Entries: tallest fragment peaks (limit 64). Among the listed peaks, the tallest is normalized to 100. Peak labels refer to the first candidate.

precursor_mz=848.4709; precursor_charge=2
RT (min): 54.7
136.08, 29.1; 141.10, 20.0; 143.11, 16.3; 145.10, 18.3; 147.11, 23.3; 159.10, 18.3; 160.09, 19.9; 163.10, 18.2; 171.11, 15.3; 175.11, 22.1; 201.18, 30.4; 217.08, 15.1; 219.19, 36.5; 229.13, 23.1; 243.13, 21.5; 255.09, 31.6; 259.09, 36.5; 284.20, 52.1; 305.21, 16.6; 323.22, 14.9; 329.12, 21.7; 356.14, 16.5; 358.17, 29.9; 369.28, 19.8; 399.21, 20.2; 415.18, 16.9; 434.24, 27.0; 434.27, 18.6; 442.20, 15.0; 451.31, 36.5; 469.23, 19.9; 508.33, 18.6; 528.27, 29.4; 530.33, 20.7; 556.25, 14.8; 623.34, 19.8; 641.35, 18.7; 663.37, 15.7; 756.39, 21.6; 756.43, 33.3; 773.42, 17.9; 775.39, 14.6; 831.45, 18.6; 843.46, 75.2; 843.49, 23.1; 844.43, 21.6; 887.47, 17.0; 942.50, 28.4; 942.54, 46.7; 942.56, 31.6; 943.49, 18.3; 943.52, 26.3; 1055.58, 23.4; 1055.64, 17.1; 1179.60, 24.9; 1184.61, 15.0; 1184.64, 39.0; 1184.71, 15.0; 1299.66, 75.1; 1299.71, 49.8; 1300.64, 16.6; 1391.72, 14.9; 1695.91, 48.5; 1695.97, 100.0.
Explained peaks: 843.46: y7; 1299.66: y11; 284.20: b3; 942.54: y8; 1184.64: y10; 756.43: y6; 530.33: y4; 469.23: PEEL internal; 623.34: b6-H2O; 641.35: b6; 356.14: PEE internal; 171.11: b2
Proposed peptides:
1) LGLIDEIVSPEELLR, firm
Mods: none; Elemental formula: C76H130N18O25; Calculated mass: 1694.9455 Da; Matched intensity: 26%; Backbone bonds with an ion: 9 of 14; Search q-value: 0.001; Order taken from the database: L1-G2, P10-E11, E12-R15

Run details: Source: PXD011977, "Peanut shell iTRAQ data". Sample species: Arachis hypogaea. Recorded for this sample: run type: fraction series; material: shell; extract: high-pH reversed-phase peptide fraction; itraq channels: mixed treatment conditions. enzyme=trypsin. Instrument = TripleTOF 5600.